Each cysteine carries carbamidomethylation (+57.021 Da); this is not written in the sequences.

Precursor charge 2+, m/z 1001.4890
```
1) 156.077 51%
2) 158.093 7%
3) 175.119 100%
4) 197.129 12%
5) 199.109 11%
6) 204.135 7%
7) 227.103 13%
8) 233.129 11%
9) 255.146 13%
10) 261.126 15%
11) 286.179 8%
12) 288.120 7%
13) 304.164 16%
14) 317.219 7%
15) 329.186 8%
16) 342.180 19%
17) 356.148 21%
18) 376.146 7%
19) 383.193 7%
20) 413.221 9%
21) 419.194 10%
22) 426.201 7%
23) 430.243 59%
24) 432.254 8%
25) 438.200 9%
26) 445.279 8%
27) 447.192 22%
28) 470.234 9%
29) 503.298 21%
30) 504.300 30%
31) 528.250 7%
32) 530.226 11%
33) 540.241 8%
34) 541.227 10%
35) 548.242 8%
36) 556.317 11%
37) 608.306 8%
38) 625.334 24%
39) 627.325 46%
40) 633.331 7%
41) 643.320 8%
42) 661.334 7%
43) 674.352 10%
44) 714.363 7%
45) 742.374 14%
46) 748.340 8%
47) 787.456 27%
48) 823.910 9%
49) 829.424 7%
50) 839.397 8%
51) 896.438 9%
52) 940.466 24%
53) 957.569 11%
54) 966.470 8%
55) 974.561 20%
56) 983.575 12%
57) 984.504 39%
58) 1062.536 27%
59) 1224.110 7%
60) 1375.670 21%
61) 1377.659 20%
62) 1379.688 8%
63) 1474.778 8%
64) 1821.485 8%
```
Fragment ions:
ion	m/z
y_1	175.119
y_2	304.164
y_4	528.250
y_5	627.325
y_7	839.397
y_8	940.466
y_12	1377.659
y_14++	823.910
b_2	227.103
b_3	356.148
b_5	625.334
b_9	1062.536
b_12	1375.670
y_1-NH3	158.093
b_5-NH3	608.306
a_2	199.109
int(PPQD)	438.200
Best hit: PEEIRPPQDTPDVHSER
ID confidence: confident, 99%
PTMs: none; Elemental formula: C84H132N26O31; Theoretical neutral mass: 2000.9552 Da; Precursor mass error: +4.1 ppm; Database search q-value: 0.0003; Protein: Pyruvate kinase (CHLRE_05g234700v5, A0A2K3DST4); Measured neutral mass: 2000.963 Da

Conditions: The sample under study is from Chlamydomonas reinhardtii. Sample details: strain: M32; genotype: wild type; material: isolated cilia. Enzymatic digestion was performed using trypsin. The mass spectrometer used was Q Exactive HF, with HCD as the fragmentation method.